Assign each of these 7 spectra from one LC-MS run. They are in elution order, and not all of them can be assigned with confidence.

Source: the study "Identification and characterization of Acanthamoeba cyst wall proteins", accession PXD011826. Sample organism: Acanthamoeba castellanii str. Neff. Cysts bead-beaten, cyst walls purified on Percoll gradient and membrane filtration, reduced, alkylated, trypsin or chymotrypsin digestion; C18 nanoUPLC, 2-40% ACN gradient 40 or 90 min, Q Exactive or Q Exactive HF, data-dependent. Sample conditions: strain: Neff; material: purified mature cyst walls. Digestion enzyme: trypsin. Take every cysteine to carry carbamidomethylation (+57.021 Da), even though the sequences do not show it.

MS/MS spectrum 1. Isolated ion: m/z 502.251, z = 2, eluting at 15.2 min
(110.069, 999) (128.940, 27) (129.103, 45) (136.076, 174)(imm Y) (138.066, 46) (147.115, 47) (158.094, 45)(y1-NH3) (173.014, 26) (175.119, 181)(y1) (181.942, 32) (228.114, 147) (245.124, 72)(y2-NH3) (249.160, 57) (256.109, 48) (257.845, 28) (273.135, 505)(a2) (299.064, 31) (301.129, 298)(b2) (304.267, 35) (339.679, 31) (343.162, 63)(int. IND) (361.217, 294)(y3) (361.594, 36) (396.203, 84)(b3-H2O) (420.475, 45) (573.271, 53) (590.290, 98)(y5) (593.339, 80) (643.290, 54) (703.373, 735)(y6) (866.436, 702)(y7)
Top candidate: HYINDVSR (confidence 90%)
Taxon: Acanthamoeba castellanii; Measured neutral mass: 1002.487 Da; Residues whose order the peaks leave open: N4-D5, V6-S7

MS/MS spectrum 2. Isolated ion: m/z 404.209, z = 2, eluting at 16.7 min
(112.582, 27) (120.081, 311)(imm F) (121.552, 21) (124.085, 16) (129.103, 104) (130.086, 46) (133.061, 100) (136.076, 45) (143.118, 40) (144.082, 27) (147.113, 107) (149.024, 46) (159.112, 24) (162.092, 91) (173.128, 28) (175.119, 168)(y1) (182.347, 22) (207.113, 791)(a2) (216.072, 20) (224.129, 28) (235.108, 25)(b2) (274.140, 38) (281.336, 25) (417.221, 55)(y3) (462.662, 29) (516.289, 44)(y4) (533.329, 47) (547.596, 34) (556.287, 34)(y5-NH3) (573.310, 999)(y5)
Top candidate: SFGVNQR (confidence 55%)
Measured neutral mass: 806.403 Da

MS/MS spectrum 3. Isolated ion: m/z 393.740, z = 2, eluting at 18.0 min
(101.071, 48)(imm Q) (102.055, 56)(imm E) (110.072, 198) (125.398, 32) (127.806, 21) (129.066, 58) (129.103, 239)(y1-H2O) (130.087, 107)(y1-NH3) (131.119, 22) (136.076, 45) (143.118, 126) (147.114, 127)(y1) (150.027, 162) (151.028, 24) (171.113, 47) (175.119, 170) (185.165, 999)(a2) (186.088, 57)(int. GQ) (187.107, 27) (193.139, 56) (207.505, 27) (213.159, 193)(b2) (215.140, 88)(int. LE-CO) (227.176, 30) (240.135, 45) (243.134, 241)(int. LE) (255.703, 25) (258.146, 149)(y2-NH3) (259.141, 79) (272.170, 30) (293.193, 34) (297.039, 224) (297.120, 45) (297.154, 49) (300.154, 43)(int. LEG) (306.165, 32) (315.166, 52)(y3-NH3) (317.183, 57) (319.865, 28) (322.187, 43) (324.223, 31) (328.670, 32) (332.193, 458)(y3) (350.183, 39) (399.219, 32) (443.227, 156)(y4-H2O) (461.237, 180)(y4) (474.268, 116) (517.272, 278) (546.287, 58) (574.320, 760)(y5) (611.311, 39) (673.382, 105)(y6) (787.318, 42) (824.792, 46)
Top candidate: LVLEGQK (confidence 90%)
Taxon: Acanthamoeba castellanii; Measured neutral mass: 785.465 Da; Residues whose order the peaks leave open: G5-Q6

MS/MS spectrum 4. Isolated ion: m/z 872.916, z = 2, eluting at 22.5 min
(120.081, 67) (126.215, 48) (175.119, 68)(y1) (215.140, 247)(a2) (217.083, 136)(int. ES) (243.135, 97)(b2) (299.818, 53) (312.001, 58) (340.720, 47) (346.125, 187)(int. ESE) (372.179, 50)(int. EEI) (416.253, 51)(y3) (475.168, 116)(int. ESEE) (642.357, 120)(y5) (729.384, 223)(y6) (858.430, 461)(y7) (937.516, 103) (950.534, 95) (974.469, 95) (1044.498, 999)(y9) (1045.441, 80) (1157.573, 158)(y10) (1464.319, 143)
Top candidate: IESEEIADESPELQR (confidence 99%)
Taxon: Acanthamoeba castellanii; Measured neutral mass: 1743.817 Da; Residues whose order the peaks leave open: I1-E2, S3-E5, A7-D8, P11-E12, L13-Q14

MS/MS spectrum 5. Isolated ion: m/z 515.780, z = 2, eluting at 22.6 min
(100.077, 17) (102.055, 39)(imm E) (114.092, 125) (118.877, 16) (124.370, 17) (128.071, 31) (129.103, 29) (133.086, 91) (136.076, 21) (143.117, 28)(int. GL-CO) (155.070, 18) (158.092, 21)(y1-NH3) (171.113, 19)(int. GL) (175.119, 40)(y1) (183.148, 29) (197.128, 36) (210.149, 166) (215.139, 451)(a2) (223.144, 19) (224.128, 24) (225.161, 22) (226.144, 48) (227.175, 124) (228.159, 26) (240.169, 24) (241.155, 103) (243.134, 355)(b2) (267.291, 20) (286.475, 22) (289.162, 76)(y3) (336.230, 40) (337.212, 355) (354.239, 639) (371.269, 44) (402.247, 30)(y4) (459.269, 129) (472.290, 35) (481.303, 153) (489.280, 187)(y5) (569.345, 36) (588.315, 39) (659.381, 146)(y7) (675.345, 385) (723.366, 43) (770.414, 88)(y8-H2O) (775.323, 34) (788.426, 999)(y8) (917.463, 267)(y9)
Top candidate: LEEGLSIGGR (confidence 98%)
Taxon: Acanthamoeba castellanii; Measured neutral mass: 1029.545 Da; Residues whose order the peaks leave open: G4-L5

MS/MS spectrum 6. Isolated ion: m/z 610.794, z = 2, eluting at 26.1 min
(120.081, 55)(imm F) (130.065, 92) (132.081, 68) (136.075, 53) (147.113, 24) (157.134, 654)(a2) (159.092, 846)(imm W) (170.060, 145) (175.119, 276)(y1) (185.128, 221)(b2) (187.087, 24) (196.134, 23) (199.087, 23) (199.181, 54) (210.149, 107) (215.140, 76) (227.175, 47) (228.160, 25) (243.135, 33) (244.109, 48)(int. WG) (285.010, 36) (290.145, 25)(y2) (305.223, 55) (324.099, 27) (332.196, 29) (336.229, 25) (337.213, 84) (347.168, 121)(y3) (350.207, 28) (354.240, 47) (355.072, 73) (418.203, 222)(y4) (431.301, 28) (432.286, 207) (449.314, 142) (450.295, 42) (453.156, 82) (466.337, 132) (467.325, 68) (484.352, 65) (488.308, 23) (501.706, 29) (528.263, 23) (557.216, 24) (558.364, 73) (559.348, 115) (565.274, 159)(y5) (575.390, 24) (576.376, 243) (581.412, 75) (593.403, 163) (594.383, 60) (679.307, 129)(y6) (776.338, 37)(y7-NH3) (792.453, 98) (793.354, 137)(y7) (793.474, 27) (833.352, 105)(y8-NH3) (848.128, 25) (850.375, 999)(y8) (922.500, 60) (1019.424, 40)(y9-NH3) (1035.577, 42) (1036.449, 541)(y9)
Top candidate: AIWGNNFAGDR (confidence 99%)
Taxon: Acanthamoeba castellanii; Measured neutral mass: 1219.573 Da; Residues whose order the peaks leave open: A1-I2

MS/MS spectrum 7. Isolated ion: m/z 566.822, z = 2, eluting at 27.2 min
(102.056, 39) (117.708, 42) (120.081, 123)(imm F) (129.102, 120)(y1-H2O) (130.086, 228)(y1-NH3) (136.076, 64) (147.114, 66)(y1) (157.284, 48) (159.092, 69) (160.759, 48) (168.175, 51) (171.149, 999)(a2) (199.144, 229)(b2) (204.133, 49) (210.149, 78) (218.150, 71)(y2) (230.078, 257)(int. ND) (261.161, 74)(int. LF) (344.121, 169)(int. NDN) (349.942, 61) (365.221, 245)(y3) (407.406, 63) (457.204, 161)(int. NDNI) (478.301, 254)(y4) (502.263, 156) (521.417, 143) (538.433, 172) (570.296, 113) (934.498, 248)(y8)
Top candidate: VVNDNILFAK (confidence 90%)
Taxon: Acanthamoeba castellanii; Measured neutral mass: 1131.629 Da; Residues whose order the peaks leave open: N3-I6